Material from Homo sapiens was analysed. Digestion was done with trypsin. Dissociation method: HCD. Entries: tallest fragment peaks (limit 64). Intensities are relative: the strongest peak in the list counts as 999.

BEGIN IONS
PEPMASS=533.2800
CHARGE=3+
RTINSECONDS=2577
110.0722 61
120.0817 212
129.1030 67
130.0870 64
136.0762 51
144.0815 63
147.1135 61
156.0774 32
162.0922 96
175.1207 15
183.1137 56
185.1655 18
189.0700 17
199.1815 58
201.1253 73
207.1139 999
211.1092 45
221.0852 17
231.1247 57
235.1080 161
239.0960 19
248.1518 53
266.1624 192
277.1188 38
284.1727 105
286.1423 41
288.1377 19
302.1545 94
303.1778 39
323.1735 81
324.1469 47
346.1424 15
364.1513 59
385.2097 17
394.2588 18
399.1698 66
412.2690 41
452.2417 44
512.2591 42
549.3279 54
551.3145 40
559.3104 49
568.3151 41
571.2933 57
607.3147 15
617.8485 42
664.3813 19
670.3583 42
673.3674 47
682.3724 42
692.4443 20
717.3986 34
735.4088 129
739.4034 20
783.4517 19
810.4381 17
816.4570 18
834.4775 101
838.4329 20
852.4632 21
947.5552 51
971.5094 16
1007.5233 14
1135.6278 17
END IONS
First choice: SFEVGMLVWHKHK
Posterior probability: 0.90
Mods: none | Explained intensity: 70% | Bonds covered: 10 of 12 | Protein: PWWP domain-containing DNA repair factor 3A (PWWP3A, Q2TAK8) | Position in protein: 408-420 | Organism: Homo sapiens | Observed mass: 1596.818 Da | Order not fixed by the main ion series: S1-F2, G5-M6
Identified fragments: 147.1135 is y1, 284.1727 is y2, 412.2690 is y3, 549.3279 is y4, 735.4088 is y5, 834.4775 is y6, 947.5552 is y7, 1135.6278 is y9, 568.3151 is y9 2+, 617.8485 is y10 2+, 682.3724 is y11 2+, 235.1080 is b2, 364.1513 is b3, 129.1030 is y1-H2O, 130.0870 is y1-NH3, 266.1624 is y2-H2O, 394.2588 is y3-H2O, 673.3674 is y11-H2O 2+, 346.1424 is b3-H2O, 207.1139 is a2, 189.0700 is internal GM, 277.1188 is internal FE, 286.1423 is internal EVG, 288.1377 is internal VGM, 302.1545 is internal GML, 324.1469 is internal WH, 452.2417 is internal WHK, 551.3145 is internal VWHK, 110.0722 is imm(H), 120.0817 is imm(F)